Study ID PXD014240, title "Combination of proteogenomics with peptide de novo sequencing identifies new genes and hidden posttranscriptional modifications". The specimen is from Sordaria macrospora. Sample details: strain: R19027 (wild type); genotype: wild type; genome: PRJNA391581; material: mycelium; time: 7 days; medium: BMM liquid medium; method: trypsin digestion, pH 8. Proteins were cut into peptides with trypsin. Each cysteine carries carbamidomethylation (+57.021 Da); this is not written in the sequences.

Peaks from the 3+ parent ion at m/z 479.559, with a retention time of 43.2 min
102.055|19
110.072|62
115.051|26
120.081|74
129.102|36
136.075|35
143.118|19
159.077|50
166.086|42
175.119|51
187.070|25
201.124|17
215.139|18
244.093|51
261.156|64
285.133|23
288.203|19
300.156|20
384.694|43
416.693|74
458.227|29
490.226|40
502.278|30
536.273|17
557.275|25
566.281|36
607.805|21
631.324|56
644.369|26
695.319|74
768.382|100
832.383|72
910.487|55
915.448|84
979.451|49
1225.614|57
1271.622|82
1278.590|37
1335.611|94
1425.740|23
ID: TGGEIFHEMM(ox)LR - 65% / TGGEIFHEM(ox)MLR - 35%
Same sequence; the site is what is uncertain.
Species: Sordaria macrospora | Neutral mass: 1435.655 Da
Fragment assignments (first sequence):
768.382 → y6-CH4SO
1335.611 → y11
915.448 → y7-CH4SO
1271.622 → y11-CH4SO
120.081 → imm. F
416.693 → y6²⁺
695.319 → y5
832.383 → y6
110.072 → imm. H
631.324 → y5-CH4SO
244.093 → internal GGE
175.119 → y1
159.077 → b2
979.451 → y7
384.694 → y6-CH4SO²⁺
490.226 → y7²⁺
1278.590 → y10
566.281 → y4
502.278 → y4-CH4SO
458.227 → b5
115.051 → internal GG
187.070 → internal GE
285.133 → internal FH
300.156 → internal GEI
288.203 → y2
102.055 → imm. E